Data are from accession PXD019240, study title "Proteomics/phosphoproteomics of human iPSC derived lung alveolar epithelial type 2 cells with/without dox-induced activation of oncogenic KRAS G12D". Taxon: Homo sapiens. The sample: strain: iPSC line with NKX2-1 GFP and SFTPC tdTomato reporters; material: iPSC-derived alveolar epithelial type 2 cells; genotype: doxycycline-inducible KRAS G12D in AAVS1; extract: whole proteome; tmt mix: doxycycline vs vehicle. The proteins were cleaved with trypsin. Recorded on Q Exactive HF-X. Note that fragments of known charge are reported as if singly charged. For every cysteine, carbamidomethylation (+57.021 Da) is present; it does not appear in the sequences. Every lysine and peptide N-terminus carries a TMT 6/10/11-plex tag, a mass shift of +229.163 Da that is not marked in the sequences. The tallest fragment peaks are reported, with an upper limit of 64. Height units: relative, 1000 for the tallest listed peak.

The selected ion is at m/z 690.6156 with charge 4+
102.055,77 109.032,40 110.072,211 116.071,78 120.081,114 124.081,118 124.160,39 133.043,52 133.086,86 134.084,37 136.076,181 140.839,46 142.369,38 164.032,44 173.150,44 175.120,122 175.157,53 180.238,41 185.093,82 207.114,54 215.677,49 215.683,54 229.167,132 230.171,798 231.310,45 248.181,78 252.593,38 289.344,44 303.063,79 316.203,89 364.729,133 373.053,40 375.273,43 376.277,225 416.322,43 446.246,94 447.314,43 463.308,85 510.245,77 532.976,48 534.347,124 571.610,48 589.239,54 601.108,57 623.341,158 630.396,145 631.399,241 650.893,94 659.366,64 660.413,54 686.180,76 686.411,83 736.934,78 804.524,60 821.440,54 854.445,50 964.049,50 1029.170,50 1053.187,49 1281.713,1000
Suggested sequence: SEVKTYDPSGDSTLPTCSK
Conf.: 90%
Other candidates: -
Error: +1.1 ppm; Intensity explained: 43%; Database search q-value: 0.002; Order taken from the database: S1-E2, V3-D7, P8-L14, P15-T16
Marked peaks:
  376.277 y1+
  463.308 y2+
  623.341 y3+
  821.440 y5+
  446.246 b2+
  1281.713 b7+
  102.055 E immonium
  133.043 C(cam) immonium
  136.076 Y immonium
  230.171 cleaved tag